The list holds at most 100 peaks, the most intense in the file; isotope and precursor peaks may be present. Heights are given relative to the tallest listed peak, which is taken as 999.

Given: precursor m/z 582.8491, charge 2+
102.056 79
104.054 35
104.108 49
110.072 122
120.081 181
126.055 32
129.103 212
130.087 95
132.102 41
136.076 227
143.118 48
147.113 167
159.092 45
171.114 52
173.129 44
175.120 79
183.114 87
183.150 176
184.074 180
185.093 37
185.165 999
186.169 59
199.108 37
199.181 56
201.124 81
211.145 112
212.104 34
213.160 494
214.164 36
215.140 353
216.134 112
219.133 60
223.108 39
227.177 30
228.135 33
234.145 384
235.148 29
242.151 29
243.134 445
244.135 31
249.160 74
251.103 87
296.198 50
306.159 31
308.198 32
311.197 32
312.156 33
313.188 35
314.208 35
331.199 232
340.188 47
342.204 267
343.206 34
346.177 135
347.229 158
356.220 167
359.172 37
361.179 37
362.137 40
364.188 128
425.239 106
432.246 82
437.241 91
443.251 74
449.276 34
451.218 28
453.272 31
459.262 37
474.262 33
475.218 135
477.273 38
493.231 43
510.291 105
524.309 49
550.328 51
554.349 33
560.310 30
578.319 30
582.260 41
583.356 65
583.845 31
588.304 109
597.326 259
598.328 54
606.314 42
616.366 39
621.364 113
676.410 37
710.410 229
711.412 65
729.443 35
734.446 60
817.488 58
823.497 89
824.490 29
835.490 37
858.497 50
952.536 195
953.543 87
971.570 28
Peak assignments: -
Peptide call: no reliable match
Measured neutral mass: 1163.684 Da

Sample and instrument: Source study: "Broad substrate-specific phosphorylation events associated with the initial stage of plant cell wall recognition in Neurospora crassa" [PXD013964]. The sample analysed here came from Neurospora crassa. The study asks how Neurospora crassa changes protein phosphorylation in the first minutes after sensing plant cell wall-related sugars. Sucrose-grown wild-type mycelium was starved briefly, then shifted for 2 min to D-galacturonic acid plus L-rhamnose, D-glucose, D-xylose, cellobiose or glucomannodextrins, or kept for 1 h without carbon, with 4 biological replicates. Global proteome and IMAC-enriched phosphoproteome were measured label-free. Experimental condition: strain: FGSC 2489; genotype: wild type; medium: Vogel's salts, pre-grown on 2% sucrose; treatment: D-xylose; dose: 2 mM; time: 2 minute. The protease used was trypsin. The instrument was Q Exactive.